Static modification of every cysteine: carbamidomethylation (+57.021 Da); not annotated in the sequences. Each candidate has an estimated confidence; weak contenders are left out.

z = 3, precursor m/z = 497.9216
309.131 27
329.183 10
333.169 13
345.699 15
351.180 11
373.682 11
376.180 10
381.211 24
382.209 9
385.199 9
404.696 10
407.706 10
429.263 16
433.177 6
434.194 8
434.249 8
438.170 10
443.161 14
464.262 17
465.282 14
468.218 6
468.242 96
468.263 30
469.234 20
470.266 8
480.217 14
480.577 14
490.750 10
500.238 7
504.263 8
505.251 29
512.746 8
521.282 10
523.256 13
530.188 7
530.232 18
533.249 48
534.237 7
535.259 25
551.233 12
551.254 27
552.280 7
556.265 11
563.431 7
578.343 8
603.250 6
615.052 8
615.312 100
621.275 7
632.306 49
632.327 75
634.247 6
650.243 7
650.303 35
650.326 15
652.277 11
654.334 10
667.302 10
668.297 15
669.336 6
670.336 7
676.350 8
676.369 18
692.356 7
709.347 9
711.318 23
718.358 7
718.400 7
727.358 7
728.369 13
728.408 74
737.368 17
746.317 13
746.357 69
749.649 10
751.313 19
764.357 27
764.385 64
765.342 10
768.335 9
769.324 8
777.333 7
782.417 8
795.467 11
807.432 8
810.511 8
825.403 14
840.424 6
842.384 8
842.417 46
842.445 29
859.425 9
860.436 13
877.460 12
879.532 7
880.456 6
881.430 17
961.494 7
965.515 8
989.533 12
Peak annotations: 381.211 y3 +FSK | 468.242 y4 +S | 615.312 y5 +F | 728.408 y6 +L | 842.445 y7 +N | 438.170 b4 | 551.254 b5 +I | 650.326 b6 +V | 764.357 b7 +N | 877.460 b8 +L | 825.403 y7-NH3 | 533.249 b5-H2O | 534.237 b5-NH3 | 632.306 b6-H2O | 746.357 b7-H2O | 373.682 b7-H2O++ | 859.425 b8-H2O | 860.436 b8-NH3 | 523.256 a5 | 309.131 GNH internal | 464.262 NHIV internal
Best candidate: EGNHIVNLFSFSK - 99%
Modifications: none
Explained intensity: 40%
Cleavages seen: 7 of 12
Neutral mass: 1490.743 Da
Specificity: one end was not made by the enzyme
Order not fixed by the main ion series: E1-H4, F11-K13

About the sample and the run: Organism of origin: Oryza sativa. Anti-Flag co-immunoprecipitation from ZH11/pAct::DNR1-Flag rice extract, 3xFlag peptide elution, SDS-PAGE, in-gel trypsin digestion; nanoLC (UltiMate 3000) Q-Exactive HF-X DDA, Mascot search. Protease used: trypsin. Fragment ions were generated by CID.